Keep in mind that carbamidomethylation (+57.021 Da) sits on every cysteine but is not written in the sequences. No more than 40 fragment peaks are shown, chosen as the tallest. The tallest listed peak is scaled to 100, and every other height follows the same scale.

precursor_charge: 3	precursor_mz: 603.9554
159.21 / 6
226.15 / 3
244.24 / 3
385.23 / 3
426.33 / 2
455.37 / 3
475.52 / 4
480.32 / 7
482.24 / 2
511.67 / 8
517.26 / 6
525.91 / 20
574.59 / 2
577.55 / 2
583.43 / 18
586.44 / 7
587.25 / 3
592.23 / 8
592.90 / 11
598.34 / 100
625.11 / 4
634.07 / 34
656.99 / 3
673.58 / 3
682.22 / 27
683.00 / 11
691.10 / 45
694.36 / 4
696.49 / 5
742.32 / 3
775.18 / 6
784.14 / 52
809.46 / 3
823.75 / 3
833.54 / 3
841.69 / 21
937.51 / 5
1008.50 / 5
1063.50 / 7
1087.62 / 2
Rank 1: QDWNTDTVRVDGFTR, 99%
Modifications: none; Molecular formula: C77H116N24O27; Precursor error: +0.1 ppm; Measured neutral mass: 1808.844 Da
Peak annotations: 159.21 [immonium W], 226.15 [b2-H2O], 244.24 [b2], 475.52 [y8^2], 480.32 [y4], 525.91 [y9^2], 583.43 [y10^2], 598.34 [parent-H2O^3], 634.07 [y11^2], 656.99 [b11-H2O^2], 682.22 [y12-H2O^2 or y12-NH3^2], 691.10 [y12^2], 742.32 [b6-H2O], 784.14 [y13^2], 809.46 [b14-H2O^2], 841.69 [y14^2]

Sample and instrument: Sample details: run type: fraction series; organism: Candidatus Nanohaloarchaeum antarcticus with Halorubrum lacusprofundi (enrichment co-culture); material: cells (whole cell protein extract); extract: SDS-PAGE gel slice, in-gel trypsin digest; fraction: gel slice 95-175 kDa. The digest was prepared with trypsin. What were the spectra measured on? Orbitrap Fusion Lumos. The fragment scans are low resolution (about ±0.5 m/z).